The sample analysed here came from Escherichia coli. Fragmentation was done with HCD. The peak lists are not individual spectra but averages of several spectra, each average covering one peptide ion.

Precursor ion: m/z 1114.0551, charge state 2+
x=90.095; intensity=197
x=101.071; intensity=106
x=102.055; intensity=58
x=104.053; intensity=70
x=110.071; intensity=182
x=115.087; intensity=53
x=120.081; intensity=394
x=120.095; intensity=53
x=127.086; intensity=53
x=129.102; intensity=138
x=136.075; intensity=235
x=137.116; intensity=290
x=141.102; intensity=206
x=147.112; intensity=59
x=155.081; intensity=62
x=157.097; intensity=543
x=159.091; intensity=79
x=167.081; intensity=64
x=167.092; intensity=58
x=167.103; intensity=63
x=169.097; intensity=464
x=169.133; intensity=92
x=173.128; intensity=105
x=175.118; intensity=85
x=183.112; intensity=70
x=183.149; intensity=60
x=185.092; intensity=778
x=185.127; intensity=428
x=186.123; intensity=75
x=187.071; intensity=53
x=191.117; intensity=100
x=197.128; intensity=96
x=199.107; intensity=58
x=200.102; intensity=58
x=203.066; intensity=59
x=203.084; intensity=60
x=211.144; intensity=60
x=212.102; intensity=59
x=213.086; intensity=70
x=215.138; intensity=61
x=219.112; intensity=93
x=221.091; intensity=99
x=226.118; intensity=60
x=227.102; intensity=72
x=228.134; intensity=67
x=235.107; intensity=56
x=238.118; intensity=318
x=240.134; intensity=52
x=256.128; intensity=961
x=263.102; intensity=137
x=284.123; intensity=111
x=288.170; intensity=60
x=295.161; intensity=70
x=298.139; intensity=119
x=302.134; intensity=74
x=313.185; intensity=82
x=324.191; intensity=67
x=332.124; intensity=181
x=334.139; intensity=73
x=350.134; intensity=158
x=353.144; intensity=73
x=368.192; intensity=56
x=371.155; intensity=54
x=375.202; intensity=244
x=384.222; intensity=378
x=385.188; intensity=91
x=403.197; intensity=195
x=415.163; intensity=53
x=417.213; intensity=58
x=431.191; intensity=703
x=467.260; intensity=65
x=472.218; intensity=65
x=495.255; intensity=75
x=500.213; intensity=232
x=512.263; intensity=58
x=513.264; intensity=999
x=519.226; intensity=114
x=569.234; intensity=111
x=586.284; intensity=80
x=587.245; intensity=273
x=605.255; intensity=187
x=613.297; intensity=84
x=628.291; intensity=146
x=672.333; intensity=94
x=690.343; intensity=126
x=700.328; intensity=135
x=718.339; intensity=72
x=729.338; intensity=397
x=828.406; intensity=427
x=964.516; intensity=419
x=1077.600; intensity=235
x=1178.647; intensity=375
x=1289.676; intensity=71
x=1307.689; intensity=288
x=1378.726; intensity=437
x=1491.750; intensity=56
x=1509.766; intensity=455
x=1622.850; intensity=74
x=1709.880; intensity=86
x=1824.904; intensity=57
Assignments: 185.127 y1 | 313.185 y2 | 384.222 y3 | 513.264 y4 | 628.291 y5 | 729.338 y6 | 828.406 y7 | 964.516 y8 | 1077.600 y9 | 1178.647 y10 | 1307.689 y11 | 1378.726 y12 | 1509.766 y13 | 1622.850 y14 | 1709.880 y15 | 1824.904 y16 | 185.092 b2 | 256.128 b3 | 403.197 b4 | 605.255 b6 | 718.339 b7 | 495.255 y4-H2O | 1289.676 y11-H2O | 1491.750 y13-H2O | 167.081 b2-H2O | 238.118 b3-H2O | 385.188 b4-H2O | 500.213 b5-H2O | 587.245 b6-H2O | 157.097 a2 | 228.134 a3 | 375.202 a4 | 690.343 a7 | 141.102 int PA-CO | 169.097 int PA | 191.117 int AF-CO | 197.128 int TL-H2O | 200.102 int AQ | 203.066 int DS | 203.084 int MA | 215.138 int TL | 219.112 int AF | 235.107 int FD-CO | 263.102 int FD | 284.123 int AET-H2O | 302.134 int AET | 332.124 int MAE | 334.139 int AFD | 350.134 int FDS | 431.191 int PAFD | 101.071 Q immonium | 102.055 E immonium | 104.053 M immonium | 120.081 F immonium
Proposed peptides: {"SPAFDSIMAETLK(+8.01)VTDEAQR(+10.01)": "99%"}
Mods: a heavy SILAC label on K13 and a heavy SILAC label on R20
Elemental formula: C82[13C]12H153N19[15N]6O34S
Theoretical neutral mass: 2226.0957 Da
Share of listed intensity explained: 76%
Backbone bonds with an ion: 18 of 19
Species: Escherichia coli